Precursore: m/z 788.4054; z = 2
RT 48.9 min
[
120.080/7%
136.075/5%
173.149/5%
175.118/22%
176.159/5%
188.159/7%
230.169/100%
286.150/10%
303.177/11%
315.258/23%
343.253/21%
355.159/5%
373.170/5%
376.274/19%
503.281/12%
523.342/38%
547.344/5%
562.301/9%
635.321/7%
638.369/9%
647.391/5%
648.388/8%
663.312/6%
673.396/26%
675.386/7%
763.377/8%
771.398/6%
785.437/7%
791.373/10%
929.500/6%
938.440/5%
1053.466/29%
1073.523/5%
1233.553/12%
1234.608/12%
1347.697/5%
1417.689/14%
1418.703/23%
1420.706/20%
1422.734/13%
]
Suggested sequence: [TMT6plex]-IC[Carbamidomethyl]C[Carbamidomethyl]QFDFK[TMT6plex] - 0.99
Formula: C65[13C]8H112N14[15N]2O18S2
Matched intensity: 58%
Precursor neutral mass: 1574.796 Da
Annotated peaks: 376.27 y1 | 523.34 y2 | 638.37 y3 | 785.44 y4 | 1073.52 y6 | 1233.55 y7 | 343.25 b1 | 503.28 b2 | 663.31 b3 | 791.37 b4 | 938.44 b5 | 1053.47 b6 | 315.26 a1 | 635.32 a3 | 763.38 a4 | 120.08 Imm-F | 230.17 intact tag

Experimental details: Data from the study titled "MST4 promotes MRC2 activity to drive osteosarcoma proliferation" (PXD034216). The biological material was derived from Homo sapiens. Sample conditions: strain: SaOS-2; material: osteosarcoma cells; tmt mix: MST4 overexpression and empty vector control, three replicates each. The enzyme used for digestion was trypsin. The measurements used Orbitrap Fusion as the mass spectrometer and HCD for fragmentation.